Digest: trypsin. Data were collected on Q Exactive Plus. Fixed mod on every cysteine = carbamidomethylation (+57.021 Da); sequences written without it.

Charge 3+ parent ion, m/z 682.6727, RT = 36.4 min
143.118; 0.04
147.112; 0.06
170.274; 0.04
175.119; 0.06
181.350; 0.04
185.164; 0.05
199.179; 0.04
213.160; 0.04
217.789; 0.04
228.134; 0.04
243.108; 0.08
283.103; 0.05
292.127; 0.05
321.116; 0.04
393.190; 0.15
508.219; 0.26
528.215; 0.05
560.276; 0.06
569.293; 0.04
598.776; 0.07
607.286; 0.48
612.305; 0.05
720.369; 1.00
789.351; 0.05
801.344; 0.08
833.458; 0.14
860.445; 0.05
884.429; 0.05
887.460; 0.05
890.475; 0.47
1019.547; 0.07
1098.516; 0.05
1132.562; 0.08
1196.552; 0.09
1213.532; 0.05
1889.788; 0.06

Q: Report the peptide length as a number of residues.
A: Its length is 21 residues.

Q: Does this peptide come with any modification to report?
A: Nope.

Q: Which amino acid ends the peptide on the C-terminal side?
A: Arginine (R).

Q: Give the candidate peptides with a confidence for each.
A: GGGTGTNGQALNQGIIVDMSR [99%]

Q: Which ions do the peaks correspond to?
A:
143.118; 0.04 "unknown"
147.112; 0.06 "unknown"
170.274; 0.04 "unknown"
175.119; 0.06 "y1"
181.350; 0.04 "unknown"
185.164; 0.05 "internal IV-CO"
199.179; 0.04 "unknown"
213.160; 0.04 "internal IV"
217.789; 0.04 "unknown"
228.134; 0.04 "internal LN"
243.108; 0.08 "internal NQ"
283.103; 0.05 "unknown"
292.127; 0.05 "unknown"
321.116; 0.04 "unknown"
393.190; 0.15 "y3"
508.219; 0.26 "y4"
528.215; 0.05 "unknown"
560.276; 0.06 "unknown"
569.293; 0.04 "unknown"
598.776; 0.07 "unknown"
607.286; 0.48 "y5"
612.305; 0.05 "unknown"
720.369; 1.00 "y6"
789.351; 0.05 "unknown"
801.344; 0.08 "b10"
833.458; 0.14 "y7"
860.445; 0.05 "unknown"
884.429; 0.05 "unknown"
887.460; 0.05 "y17^2"
890.475; 0.47 "y8"
1019.547; 0.07 "unknown"
1098.516; 0.05 "unknown"
1132.562; 0.08 "y10"
1196.552; 0.09 "unknown"
1213.532; 0.05 "b14"
1889.788; 0.06 "unknown"

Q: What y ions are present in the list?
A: y1, y3, y4, y5, y6, y7, y8, y10 and y17.

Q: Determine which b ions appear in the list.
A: b10 and b14.

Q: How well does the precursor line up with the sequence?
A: Theory gives m/z 682.6726; the error is then +0.1 ppm.

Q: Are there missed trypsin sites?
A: It has none.